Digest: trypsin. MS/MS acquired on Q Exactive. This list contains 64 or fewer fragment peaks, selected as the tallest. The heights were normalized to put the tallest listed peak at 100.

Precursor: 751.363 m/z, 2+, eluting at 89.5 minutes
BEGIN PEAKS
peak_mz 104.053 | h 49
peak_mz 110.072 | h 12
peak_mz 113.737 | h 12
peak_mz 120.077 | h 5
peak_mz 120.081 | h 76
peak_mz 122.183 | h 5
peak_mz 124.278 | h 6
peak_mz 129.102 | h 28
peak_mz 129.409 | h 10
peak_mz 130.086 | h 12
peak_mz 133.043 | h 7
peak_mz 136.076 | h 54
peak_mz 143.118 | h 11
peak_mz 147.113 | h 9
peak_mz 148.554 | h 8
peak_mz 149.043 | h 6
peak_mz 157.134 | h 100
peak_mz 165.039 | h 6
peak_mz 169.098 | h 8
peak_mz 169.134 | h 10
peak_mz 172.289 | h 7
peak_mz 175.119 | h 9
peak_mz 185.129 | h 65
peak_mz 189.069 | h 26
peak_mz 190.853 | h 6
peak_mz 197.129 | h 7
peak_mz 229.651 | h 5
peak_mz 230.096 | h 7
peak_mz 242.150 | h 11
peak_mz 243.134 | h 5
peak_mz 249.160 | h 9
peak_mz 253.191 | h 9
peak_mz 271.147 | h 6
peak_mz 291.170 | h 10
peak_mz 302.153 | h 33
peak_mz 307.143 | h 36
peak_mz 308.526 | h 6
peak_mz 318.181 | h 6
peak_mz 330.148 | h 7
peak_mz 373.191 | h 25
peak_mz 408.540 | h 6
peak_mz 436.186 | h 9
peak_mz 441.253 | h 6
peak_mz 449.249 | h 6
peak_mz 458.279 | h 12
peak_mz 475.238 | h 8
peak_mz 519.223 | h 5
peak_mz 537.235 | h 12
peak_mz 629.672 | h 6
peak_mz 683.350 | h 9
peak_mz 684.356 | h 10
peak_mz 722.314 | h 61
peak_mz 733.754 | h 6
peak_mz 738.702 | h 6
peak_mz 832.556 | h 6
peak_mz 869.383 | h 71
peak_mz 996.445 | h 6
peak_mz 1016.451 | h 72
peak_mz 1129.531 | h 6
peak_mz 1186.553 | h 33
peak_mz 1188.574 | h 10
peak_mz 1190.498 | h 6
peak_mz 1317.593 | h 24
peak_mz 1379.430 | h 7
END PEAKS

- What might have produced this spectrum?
  ALMGLFFGQTEC(+57.02)K, 99%

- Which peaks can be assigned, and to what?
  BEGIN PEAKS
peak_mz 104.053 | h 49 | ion imm. M
peak_mz 110.072 | h 12 | ion unknown
peak_mz 113.737 | h 12 | ion unknown
peak_mz 120.077 | h 5 | ion unknown
peak_mz 120.081 | h 76 | ion imm. F
peak_mz 122.183 | h 5 | ion unknown
peak_mz 124.278 | h 6 | ion unknown
peak_mz 129.102 | h 28 | ion y1-H2O+
peak_mz 129.409 | h 10 | ion unknown
peak_mz 130.086 | h 12 | ion y1-NH3+
peak_mz 133.043 | h 7 | ion imm. C(cam)
peak_mz 136.076 | h 54 | ion unknown
peak_mz 143.118 | h 11 | ion unknown
peak_mz 147.113 | h 9 | ion y1+
peak_mz 148.554 | h 8 | ion unknown
peak_mz 149.043 | h 6 | ion unknown
peak_mz 157.134 | h 100 | ion a2+
peak_mz 165.039 | h 6 | ion unknown
peak_mz 169.098 | h 8 | ion unknown
peak_mz 169.134 | h 10 | ion unknown
peak_mz 172.289 | h 7 | ion unknown
peak_mz 175.119 | h 9 | ion unknown
peak_mz 185.129 | h 65 | ion b2+
peak_mz 189.069 | h 26 | ion int. MG
peak_mz 190.853 | h 6 | ion unknown
peak_mz 197.129 | h 7 | ion unknown
peak_mz 229.651 | h 5 | ion unknown
peak_mz 230.096 | h 7 | ion unknown
peak_mz 242.150 | h 11 | ion unknown
peak_mz 243.134 | h 5 | ion unknown
peak_mz 249.160 | h 9 | ion unknown
peak_mz 253.191 | h 9 | ion unknown
peak_mz 271.147 | h 6 | ion unknown
peak_mz 291.170 | h 10 | ion unknown
peak_mz 302.153 | h 33 | ion int. LMG
peak_mz 307.143 | h 36 | ion y2+
peak_mz 308.526 | h 6 | ion unknown
peak_mz 318.181 | h 6 | ion int. GLF
peak_mz 330.148 | h 7 | ion unknown
peak_mz 373.191 | h 25 | ion b4+
peak_mz 408.540 | h 6 | ion unknown
peak_mz 436.186 | h 9 | ion y3+
peak_mz 441.253 | h 6 | ion unknown
peak_mz 449.249 | h 6 | ion unknown
peak_mz 458.279 | h 12 | ion unknown
peak_mz 475.238 | h 8 | ion unknown
peak_mz 519.223 | h 5 | ion y4-H2O+
peak_mz 537.235 | h 12 | ion y4+
peak_mz 629.672 | h 6 | ion unknown
peak_mz 683.350 | h 9 | ion unknown
peak_mz 684.356 | h 10 | ion unknown
peak_mz 722.314 | h 61 | ion y6+
peak_mz 733.754 | h 6 | ion unknown
peak_mz 738.702 | h 6 | ion unknown
peak_mz 832.556 | h 6 | ion unknown
peak_mz 869.383 | h 71 | ion y7+
peak_mz 996.445 | h 6 | ion unknown
peak_mz 1016.451 | h 72 | ion y8+
peak_mz 1129.531 | h 6 | ion y9+
peak_mz 1186.553 | h 33 | ion y10+
peak_mz 1188.574 | h 10 | ion unknown
peak_mz 1190.498 | h 6 | ion unknown
peak_mz 1317.593 | h 24 | ion y11+
peak_mz 1379.430 | h 7 | ion unknown
END PEAKS

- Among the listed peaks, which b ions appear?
  b2 and b4.

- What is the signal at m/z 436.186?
  m/z 436.186 is y3+: the last 3 residues (ECK), charge 1+.

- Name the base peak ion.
  For m/z 157.134, the assignment is a2+: the first 2 residues (AL), charge 1+, minus CO.